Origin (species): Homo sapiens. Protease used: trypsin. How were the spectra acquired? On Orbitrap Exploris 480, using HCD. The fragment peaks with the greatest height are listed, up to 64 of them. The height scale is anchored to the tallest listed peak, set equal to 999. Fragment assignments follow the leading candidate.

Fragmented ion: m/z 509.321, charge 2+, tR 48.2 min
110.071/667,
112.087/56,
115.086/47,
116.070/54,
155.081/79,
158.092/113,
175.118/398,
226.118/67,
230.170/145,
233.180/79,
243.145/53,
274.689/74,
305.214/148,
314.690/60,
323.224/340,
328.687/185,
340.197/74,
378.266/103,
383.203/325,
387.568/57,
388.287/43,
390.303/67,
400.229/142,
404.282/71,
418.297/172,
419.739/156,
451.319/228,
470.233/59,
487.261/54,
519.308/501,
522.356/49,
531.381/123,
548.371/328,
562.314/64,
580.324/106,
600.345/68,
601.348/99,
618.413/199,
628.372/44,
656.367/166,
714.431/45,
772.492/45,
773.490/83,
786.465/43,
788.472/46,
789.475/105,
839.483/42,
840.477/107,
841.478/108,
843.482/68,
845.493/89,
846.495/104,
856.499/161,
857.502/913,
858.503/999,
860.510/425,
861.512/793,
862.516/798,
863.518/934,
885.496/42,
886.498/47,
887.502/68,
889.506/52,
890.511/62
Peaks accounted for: 175.12 (y1 +R), 400.23 (y4 +PGA), 487.26 (y5 +S), 600.35 (y6 +L), 418.30 (b1 +[+304.2071]-L), 531.38 (b2 +L), 618.41 (b3 +S), 772.49 (b5 +PG), 158.09 (y1-NH3), 383.20 (y4-NH3), 470.23 (y5-NH3), 390.30 (a1), 112.09 (imm. R-NH3), 305.21 (cleaved tag)
Candidate sequences:
* [+304.2071]-LLSPGAR (confidence 0.90)
Chemical formula: C39[13C]7H81N11[15N]2O12
Monoisotopic mass: 1016.6303 Da
Matched intensity: 16%
Bonds covered: 5 of 6
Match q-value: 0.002
From protein: Catechol O-methyltransferase (COMT, P21964)
Location: 129-135
Taxon: Homo sapiens
Observed mass: 1016.627 Da
Order taken from the database: P4-G5